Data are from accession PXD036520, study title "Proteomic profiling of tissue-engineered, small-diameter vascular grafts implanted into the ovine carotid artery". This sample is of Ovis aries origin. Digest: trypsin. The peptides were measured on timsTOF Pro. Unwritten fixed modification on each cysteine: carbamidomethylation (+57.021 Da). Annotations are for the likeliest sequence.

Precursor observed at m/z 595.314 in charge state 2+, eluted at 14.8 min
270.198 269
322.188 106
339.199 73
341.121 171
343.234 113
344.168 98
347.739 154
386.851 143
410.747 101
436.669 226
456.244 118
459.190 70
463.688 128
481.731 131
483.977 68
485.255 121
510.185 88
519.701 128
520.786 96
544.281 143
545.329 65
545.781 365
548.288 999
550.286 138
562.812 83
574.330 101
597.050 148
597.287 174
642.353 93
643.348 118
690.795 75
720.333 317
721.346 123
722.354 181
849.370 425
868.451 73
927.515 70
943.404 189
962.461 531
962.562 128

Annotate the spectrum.
mz,ion
322.188,y2+
481.731,y8++
545.781,y9++
548.288,y4+
642.353,b6+
720.333,y6+
849.370,y7+
868.451,b8+
962.461,y8+

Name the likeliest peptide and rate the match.
VKIEGDPEFR (firm)